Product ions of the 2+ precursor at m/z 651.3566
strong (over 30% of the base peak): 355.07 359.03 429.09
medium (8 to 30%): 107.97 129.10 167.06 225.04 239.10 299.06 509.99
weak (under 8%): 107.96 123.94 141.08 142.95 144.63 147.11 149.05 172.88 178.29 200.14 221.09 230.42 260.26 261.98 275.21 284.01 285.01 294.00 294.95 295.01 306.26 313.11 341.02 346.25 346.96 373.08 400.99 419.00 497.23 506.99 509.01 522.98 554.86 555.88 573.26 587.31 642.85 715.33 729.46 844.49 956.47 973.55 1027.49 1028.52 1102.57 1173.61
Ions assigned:
  129.10 y1-H2O+
  147.11 y1+
  200.14 b2+
  275.21 y2+
  346.25 y3+
  573.26 b5+
  587.31 y11++
  642.85 p-NH3++
  715.33 b7+
  729.46 y7+
  844.49 y8+
  956.47 b9+
  1102.57 y10+
  1173.61 y11+
Putative peptide: KAEEDAALQAKK
Estimated probability: 90%
Mass error: -0.0 ppm
Measured neutral mass: 1300.699 Da
Stretches of unproven order: L8-Q9

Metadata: Source organism: Homo sapiens. Sample conditions: strain: HepG2; material: cell lysate; extract: biotinylated RNA probe streptavidin pull-down; fraction: gel band 01. Proteins were proteolysed with trypsin. The instrument used was Orbitrap Fusion Lumos.